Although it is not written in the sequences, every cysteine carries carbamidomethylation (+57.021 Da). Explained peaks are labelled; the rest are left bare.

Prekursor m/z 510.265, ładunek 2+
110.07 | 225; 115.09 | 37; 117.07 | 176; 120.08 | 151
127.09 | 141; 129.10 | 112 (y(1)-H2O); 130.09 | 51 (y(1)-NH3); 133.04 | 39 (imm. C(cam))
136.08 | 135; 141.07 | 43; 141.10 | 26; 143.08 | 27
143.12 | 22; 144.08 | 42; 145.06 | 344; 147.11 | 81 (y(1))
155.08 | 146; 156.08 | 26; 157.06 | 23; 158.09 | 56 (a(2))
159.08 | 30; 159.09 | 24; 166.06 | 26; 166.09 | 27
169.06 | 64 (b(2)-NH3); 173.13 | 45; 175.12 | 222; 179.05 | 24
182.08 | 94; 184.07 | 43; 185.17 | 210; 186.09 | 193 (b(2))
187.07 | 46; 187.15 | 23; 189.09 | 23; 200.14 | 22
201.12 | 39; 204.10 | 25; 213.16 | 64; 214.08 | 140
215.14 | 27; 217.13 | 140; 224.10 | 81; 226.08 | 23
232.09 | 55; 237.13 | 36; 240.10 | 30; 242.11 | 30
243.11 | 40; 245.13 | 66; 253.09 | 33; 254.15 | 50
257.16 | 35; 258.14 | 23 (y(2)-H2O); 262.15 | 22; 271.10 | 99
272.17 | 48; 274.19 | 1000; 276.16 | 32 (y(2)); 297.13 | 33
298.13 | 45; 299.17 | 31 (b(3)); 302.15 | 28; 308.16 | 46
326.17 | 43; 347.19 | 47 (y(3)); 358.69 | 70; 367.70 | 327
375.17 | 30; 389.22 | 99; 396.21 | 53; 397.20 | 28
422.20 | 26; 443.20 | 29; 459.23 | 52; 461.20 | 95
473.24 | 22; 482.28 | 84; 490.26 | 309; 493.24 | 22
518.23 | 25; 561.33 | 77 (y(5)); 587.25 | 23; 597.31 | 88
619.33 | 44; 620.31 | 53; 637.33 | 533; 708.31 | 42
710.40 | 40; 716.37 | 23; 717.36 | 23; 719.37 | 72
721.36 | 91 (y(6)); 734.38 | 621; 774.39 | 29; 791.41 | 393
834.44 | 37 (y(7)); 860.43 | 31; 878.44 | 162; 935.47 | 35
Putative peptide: ANLCTLAEK
Reliability: 90%
Monoisotopic mass: 1018.5117 Da; Explained intensity: 10%; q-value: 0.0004; Protein's organism: Homo sapiens; Neutral mass: 1018.515 Da; Order not fixed by the main ion series: A1-N2, T5-L6

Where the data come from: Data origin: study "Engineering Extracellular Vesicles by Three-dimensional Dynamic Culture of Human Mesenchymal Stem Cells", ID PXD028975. The material is from Homo sapiens. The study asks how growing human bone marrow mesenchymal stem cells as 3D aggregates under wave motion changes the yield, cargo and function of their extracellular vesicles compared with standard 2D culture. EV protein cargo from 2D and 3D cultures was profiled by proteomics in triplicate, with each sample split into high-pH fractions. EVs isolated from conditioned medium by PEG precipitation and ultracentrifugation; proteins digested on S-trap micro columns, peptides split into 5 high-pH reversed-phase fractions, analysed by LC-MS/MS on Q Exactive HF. Recorded for this sample: strain: primary bone marrow mesenchymal stem cells; material: extracellular vesicles from conditioned medium; treatment: 3D dynamic aggregate culture; medium: alpha-MEM with 10% EV-depleted fetal bovine serum; extract: PEG precipitation, S-trap digest, high pH reversed-phase fractionation. Protease: trypsin. Source instrument: Q Exactive HF.